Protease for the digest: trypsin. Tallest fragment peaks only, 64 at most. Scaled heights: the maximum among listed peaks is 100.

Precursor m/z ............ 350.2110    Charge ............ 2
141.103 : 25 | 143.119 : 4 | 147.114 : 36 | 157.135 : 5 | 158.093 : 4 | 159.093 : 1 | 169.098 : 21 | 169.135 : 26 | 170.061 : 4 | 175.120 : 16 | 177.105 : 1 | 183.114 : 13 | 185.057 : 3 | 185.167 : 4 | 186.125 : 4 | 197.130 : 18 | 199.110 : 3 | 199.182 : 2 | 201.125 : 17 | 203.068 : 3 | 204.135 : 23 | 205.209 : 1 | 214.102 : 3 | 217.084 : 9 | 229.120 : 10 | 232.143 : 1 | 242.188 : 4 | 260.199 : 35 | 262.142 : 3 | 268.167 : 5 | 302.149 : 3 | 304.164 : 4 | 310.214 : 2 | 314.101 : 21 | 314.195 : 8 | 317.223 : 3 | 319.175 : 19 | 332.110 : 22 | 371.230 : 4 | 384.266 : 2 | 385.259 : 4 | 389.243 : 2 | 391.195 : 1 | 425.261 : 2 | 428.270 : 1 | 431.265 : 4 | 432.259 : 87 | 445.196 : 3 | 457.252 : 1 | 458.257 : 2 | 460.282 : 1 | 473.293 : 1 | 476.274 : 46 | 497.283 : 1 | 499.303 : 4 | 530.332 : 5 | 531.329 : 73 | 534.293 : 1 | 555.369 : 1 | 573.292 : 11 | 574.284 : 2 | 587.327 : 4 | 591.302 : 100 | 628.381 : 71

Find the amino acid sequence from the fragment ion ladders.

For precursor m/z 350.2110 and charge 2+: neutral mass 698.407 Da.

y-ion series, C-terminus onward, starting at 19.018 (water plus a proton):
y1 175.120: +156.102 = R
y2 232.143: +57.023 = G
y3 319.175: +87.032 = S
y4 432.259: +113.084 = L/I
y5 531.329: +99.070 = V
y6 628.381: +97.052 = P
MH+ - last y ion: 71.03 = A

b ladder from the N-terminus, baseline proton = 1.007:
b2 169.098: +168.091 = a gap, perhaps A + P
b3 268.167: +99.069 = V

With a calculated mass of 698.408 Da, APVLSGR is the matched peptide. The steps do not tell L from I, so the letters chosen there are not shown by the ladders.

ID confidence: secure
Explained peaks: 141.103 a2; 158.093 y1-17; 169.098 b2; 175.120 y1; 232.143 y2; 268.167 b3; 302.149 y3-17; 310.214 PVL internal; 319.175 y3; 432.259 y4; 531.329 y5; 628.381 y6